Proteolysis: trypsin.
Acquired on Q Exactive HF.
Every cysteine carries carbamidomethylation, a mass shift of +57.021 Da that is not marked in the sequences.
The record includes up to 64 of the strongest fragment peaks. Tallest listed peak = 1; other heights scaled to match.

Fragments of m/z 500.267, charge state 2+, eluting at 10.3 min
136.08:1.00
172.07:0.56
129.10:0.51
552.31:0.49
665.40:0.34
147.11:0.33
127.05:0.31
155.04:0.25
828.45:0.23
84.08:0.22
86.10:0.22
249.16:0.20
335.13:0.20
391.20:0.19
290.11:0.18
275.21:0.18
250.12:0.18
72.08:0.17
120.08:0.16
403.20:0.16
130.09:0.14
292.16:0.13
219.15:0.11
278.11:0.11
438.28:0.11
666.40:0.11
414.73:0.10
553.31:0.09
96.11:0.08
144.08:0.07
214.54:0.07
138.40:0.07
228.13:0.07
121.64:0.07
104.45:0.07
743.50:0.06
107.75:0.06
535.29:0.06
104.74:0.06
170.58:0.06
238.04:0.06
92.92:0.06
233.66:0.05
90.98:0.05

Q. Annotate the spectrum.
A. y_1 (147.11), y_2 (275.21), y_3 (438.28), y_4 (552.31), y_5 (665.40), y_6 (828.45), y_6^2 (414.73), b_2 (172.07), b_3 (335.13), y_1-H2O (129.10), y_1-NH3 (130.09), y_4-NH3 (535.29), b_2-NH3 (155.04), a_2 (144.08), int IN (228.13), int NY-CO (250.12), int NY (278.11), int YK (292.16), int NYI (391.20), immonium K-NH3 (84.08), immonium L/I (86.10), immonium Y (136.08)

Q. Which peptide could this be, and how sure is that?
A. GNYINYKK (0.99)

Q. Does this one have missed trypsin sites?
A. Total missed: 1 (after K7).